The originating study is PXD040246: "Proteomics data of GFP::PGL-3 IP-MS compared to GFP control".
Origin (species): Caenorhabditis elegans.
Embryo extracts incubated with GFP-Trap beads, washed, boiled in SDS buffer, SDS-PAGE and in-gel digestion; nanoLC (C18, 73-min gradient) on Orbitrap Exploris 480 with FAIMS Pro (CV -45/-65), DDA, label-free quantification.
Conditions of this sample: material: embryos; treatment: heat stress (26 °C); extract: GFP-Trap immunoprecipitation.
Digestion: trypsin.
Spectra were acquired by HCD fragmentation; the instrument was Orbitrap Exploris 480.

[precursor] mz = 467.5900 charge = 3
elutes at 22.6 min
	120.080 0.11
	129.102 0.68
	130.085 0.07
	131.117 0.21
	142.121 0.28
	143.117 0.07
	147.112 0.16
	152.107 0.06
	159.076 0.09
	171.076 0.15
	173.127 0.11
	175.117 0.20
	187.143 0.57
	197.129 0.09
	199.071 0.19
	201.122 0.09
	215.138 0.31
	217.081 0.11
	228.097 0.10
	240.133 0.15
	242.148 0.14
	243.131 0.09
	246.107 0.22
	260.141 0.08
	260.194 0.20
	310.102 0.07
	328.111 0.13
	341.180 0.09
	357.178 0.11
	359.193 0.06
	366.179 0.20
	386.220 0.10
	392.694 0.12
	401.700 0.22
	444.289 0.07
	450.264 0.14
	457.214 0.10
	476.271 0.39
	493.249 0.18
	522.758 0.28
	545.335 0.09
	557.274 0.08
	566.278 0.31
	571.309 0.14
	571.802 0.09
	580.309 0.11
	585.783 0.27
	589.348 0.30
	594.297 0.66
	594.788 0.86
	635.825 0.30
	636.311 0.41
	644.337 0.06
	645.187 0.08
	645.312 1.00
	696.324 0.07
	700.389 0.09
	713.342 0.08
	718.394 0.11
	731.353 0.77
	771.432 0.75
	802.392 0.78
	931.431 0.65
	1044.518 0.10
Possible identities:
* LQEMKPETAVVR (strong)
PTMs: none
Calculated mass: 1399.7493 Da
Backbone bonds with an ion: 7 of 11
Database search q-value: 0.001
From protein: PX domain-containing protein (snx-6, D9PTP5)
Location: 128-139
Species: Caenorhabditis elegans
Observed mass: 1399.748 Da
Labelled peaks: y1 175.117, y4 444.289, y5 545.335, y7 771.432, y7(2+) 386.220, y8(2+) 450.264, y10(2+) 580.309, y11(2+) 644.337, b2 242.148, y10-H2O(2+) 571.309, y10-NH3(2+) 571.802, y11-NH3(2+) 635.825